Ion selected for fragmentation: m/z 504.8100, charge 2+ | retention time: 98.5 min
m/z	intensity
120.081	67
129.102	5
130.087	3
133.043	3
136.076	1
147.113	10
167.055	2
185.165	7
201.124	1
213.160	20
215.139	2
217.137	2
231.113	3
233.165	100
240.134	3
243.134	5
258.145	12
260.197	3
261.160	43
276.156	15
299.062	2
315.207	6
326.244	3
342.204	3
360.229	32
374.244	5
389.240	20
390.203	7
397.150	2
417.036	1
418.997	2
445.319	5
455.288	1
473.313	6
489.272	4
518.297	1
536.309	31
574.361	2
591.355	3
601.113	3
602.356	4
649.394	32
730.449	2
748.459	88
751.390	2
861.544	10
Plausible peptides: {"FIVLFLEK": "firm, 99%"}
Mods: none; Precursor error: -0.1 ppm; Bond coverage: 7 of 7; From protein: MPN domain-containing protein (g.22232, A0A1B6G315); Residues: 71-78; Precursor neutral mass: 1007.605 Da; Residues the ladder does not order: none
Annotation: 147.113 is y1 +K, 276.156 is y2 +E, 389.240 is y3 +L, 536.309 is y4 +F, 649.394 is y5 +L, 748.459 is y6 +V, 861.544 is y7 +I, 261.160 is b2 +FI, 360.229 is b3 +V, 473.313 is b4 +L, 129.102 is y1-H2O, 130.087 is y1-NH3, 258.145 is y2-H2O, 518.297 is y4-H2O, 730.449 is y6-H2O, 233.165 is a2, 445.319 is a4, 185.165 is int(IV-CO), 213.160 is int(IV), 215.139 is int(LE-CO), 243.134 is int(LE), 326.244 is int(IVL), 374.244 is int(LFL), 390.203 is int(FLE), 120.081 is F immonium

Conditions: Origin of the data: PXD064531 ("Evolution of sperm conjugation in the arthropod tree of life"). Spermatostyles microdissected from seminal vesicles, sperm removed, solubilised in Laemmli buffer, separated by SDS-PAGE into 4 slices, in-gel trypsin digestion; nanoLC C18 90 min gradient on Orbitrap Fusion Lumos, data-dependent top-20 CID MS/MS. Sample conditions: organism: Cuerna striata; material: spermatostyles (pooled from several males); extract: SDS-PAGE gel slice, in-gel tryptic digest; fraction: gel slice 2. The peptides result from digestion with trypsin. Measured on Orbitrap Fusion Lumos.